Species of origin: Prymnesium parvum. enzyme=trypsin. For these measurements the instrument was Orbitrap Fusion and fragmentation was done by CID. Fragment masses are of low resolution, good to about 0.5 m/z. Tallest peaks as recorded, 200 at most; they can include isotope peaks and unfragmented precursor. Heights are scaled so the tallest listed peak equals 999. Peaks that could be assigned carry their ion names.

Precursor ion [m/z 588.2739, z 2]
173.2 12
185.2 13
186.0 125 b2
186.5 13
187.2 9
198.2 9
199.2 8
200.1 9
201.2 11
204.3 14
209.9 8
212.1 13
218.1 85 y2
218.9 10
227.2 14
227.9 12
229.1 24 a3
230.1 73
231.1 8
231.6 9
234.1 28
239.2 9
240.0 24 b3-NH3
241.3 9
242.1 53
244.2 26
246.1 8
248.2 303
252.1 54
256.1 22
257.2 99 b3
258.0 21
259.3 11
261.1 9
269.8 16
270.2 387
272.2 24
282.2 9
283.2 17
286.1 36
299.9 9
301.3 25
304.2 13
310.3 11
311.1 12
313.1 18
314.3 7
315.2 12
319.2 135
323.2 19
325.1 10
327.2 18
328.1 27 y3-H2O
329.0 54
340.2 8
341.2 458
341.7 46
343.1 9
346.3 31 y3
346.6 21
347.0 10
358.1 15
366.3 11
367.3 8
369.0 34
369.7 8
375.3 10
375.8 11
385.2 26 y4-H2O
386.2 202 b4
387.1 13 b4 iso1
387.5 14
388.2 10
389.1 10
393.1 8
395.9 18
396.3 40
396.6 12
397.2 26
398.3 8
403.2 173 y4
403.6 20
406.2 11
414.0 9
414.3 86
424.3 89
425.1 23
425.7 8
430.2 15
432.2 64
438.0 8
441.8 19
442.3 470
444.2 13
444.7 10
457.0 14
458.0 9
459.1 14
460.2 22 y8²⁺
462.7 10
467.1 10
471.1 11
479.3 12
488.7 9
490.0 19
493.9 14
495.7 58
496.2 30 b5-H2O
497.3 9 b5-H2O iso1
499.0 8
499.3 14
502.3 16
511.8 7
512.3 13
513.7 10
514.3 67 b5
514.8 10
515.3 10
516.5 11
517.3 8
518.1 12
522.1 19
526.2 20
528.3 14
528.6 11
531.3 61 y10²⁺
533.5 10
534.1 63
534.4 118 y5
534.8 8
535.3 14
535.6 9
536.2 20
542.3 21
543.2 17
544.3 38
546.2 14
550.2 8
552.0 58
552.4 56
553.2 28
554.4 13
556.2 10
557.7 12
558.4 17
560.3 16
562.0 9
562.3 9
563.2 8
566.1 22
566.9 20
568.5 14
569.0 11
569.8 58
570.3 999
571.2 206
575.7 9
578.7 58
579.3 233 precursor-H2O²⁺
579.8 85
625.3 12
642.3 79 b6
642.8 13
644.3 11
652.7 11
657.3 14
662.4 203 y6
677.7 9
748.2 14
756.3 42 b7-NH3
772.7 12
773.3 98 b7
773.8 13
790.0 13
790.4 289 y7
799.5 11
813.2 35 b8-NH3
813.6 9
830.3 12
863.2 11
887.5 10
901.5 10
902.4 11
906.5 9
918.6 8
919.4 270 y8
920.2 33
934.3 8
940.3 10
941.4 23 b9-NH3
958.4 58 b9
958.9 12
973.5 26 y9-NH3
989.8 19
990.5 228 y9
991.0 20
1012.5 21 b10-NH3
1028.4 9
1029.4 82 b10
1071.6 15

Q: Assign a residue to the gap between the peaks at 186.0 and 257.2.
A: Difference 71.2, in line with alanine (A) (residue mass 71.0).

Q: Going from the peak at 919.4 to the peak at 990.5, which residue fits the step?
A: The step is 71.1; alanine (A) has residue mass 71.0 and matches it.

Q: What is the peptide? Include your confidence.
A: NAAEQQMGQAK
Match probability: 0.99

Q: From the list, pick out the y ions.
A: y2, y3, y4, y5, y6, y7, y8, y9 and y10.

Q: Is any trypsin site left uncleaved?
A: No.

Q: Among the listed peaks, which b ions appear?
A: b2, b3, b4, b5, b6, b7, b9 and b10.